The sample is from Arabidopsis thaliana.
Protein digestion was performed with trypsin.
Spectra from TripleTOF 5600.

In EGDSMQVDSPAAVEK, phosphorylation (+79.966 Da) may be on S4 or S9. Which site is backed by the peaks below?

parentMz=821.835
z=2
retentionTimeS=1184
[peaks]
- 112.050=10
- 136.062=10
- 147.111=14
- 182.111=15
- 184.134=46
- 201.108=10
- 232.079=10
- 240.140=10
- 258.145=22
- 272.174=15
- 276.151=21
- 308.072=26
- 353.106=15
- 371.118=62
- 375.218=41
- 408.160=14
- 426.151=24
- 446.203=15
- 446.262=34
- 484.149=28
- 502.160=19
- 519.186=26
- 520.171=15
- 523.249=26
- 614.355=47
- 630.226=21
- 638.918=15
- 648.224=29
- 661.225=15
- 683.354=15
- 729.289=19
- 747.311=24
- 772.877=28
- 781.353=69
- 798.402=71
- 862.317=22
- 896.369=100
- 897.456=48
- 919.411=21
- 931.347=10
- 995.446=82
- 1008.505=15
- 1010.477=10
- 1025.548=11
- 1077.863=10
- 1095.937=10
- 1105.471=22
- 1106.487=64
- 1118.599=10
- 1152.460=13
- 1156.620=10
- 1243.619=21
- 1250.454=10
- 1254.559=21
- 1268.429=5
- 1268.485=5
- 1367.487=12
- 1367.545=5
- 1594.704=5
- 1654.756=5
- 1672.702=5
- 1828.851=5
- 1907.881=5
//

Result: site S9, EGDSMQVDS[Phospho]PAAVEK. The signal assigned to y7 at 781.353, y8 at 896.369 and y9 at 995.446 is compatible with S9 and not with S4.

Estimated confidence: 99%
Fragment matches:
ion	m/z
y1	147.11
y2-H2O	258.15
y2	276.15
b4-H2O	371.12
y3	375.22
int SMQV	446.20
y4	446.26
b5-H2O	502.16
b5	520.17
y6	614.36
b6-H2O	630.23
b6	648.22
b7-H2O	729.29
b7	747.31
y7	781.35
y8-H3PO4	798.40
b8	862.32
y8	896.37
y9-H3PO4	897.46
b9-H3PO4	931.35
y9	995.45
y10-H2O	1105.47
y10-NH3	1106.49
y12-H3PO4	1243.62
b12-H2O	1250.45
y11	1254.56
b12	1268.43
b13	1367.55